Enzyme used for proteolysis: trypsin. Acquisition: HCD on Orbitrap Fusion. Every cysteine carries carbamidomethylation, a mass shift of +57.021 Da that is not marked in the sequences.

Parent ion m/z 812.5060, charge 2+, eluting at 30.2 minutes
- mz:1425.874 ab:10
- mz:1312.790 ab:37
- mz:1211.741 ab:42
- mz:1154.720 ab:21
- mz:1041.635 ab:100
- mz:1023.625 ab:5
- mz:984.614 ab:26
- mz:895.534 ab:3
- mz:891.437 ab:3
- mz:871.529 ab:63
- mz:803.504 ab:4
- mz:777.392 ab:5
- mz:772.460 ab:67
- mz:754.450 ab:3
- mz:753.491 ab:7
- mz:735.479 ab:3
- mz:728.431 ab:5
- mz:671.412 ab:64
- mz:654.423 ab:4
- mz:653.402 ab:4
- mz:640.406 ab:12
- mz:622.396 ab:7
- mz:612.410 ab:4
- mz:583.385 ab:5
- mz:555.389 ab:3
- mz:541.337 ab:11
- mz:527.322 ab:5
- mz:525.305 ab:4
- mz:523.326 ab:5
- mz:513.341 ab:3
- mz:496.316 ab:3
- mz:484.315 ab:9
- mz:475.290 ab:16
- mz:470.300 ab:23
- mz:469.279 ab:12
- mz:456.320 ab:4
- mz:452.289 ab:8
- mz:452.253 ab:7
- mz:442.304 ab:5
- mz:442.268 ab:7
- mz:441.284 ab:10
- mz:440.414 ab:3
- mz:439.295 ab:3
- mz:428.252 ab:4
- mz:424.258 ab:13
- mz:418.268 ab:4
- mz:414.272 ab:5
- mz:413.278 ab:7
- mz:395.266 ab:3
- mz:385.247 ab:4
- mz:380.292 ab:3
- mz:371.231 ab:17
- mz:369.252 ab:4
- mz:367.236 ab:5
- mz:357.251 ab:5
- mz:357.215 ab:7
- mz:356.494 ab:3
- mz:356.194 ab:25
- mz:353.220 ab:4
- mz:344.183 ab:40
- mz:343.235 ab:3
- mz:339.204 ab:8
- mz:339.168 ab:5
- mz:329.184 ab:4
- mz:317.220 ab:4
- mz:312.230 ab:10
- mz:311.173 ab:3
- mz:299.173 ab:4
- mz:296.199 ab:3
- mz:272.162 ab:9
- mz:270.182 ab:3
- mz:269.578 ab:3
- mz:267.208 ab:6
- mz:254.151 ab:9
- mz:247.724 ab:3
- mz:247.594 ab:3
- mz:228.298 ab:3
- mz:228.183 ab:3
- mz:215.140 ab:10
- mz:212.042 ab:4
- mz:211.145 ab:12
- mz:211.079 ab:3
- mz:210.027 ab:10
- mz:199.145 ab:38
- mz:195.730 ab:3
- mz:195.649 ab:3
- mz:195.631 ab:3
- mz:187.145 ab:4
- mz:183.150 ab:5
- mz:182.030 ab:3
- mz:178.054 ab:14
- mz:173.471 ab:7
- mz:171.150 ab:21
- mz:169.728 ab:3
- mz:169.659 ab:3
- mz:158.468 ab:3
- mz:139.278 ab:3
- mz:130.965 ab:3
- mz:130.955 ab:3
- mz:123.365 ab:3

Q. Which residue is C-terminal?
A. Lysine (K).

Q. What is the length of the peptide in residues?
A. 17 residues.

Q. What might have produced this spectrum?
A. VVITGLGLVTPVGTGLK
How sure: 0.99

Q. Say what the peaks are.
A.
- y3, 317.220
- y4, 418.268
- y5, 475.290
- y7, 671.412
- y8, 772.460
- y9, 871.529
- y10, 984.614
- y11, 1041.635
- y12, 1154.720
- y13, 1211.741
- y14, 1312.790
- y15, 1425.874
- b2, 199.145
- b3, 312.230
- b4, 413.278
- b5, 470.300
- b6, 583.385
- b7, 640.406
- b8, 753.491
- y7-18, 653.402
- y8-18, 754.450
- y11-18, 1023.625
- b4-18, 395.266
- b5-18, 452.289
- b7-18, 622.396
- b8-18, 735.479
- a2, 171.150
- a5, 442.304
- a6, 555.389
- a7, 612.410
- parent-18(2+), 803.504
- int(IT-28), 187.145
- int(IT), 215.140
- int(PVG), 254.151
- int(GLV), 270.182
- int(ITG), 272.162
- int(TGLG), 329.184
- int(VITG), 371.231
- int(ITGL), 385.247
- int(PVGTGL), 525.305